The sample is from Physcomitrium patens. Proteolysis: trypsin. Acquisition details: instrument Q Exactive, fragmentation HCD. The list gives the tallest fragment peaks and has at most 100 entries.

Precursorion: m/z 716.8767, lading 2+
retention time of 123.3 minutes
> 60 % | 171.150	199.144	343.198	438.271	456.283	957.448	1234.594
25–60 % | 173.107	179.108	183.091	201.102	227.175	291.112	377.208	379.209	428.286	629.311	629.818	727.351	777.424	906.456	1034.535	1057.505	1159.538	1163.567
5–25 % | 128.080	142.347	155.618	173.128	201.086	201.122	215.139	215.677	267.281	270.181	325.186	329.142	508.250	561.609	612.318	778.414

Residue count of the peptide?
The peptide is 13 residues long.

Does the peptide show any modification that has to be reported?
The answer is no.

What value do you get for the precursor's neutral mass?
A neutral mass of 1431.739 Da follows from (m/z − 1.00728) × 2.

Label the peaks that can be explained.
mz,ion
379.209,y_3
508.250,y_4
777.424,y_7
1034.535,y_9
1163.567,y_10
1234.594,y_11
199.144,b_2
270.181,b_3
171.150,a_2
329.142,internal AEQ

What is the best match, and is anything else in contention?
- VVAEQEGLVEGFR | almost certain, 99%

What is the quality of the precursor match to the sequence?
Error in ppm: +2.1 (calculated m/z 716.8752).

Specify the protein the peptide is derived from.
HIT domain-containing protein (LOC112279975, A0A2K1KUC9), residues 153 to 165.